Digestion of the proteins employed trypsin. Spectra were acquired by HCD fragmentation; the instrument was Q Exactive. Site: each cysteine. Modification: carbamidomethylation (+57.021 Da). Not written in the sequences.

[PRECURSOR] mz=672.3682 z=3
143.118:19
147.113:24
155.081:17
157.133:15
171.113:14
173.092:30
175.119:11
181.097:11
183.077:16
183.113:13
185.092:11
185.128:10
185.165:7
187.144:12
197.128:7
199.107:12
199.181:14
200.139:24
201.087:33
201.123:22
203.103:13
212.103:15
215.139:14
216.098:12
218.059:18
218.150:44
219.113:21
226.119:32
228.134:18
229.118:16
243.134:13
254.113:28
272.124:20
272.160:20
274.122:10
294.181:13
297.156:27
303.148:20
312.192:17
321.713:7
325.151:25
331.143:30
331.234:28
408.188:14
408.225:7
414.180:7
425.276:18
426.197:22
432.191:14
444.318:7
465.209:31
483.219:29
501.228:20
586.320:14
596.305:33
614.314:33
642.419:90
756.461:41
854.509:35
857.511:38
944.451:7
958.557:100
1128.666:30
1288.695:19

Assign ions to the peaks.
GI-CO internal: 143.118
y1: 147.113
IA-CO internal: 157.133
GI internal: 171.113
a2: 173.092
PT-H2O internal: 181.097
b2-H2O: 183.077
TT-H2O internal: 185.092
IA internal: 185.128
IT-CO internal: 187.144
IT-H2O internal: 197.128
PT internal: 199.107
y2-H2O: 200.139
b2: 201.087
y2-NH3: 201.123
TT internal: 203.103
NP internal: 212.103
IT internal: 215.139
TN internal: 216.098
CG internal: 218.059
y2: 218.150
b3-H2O: 254.113
b3: 272.124
TGI internal: 272.160
IC internal: 274.122
PTL-H2O internal: 294.181
PTL internal: 312.192
y6++: 321.713
b4-H2O: 325.151
ICG internal: 331.143
y3: 331.234
PTLI internal: 425.276
b5-H2O: 426.197
CGIT internal: 432.191
y4: 444.318
b6-H2O: 483.219
b6: 501.228
a7: 586.320
b7-H2O: 596.305
b7: 614.314
y6: 642.419
y7: 756.461
y8: 857.511
b10: 944.451
y9: 958.557
y11: 1128.666
y12: 1288.695

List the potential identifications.
EAAATGIICGITTNPTLIAK, confident, 99%

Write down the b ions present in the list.
b2, b3, b6, b7 and b10.

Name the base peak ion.
m/z 958.557 corresponds to y9, i.e. the last 9 residues (TTNPTLIAK), charge 1+.

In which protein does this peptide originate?
Probable transaldolase (tal, F4LRR7, Tepidanaerobacter acetatoxydans), residues 15 to 34.

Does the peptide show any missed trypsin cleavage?
No, none.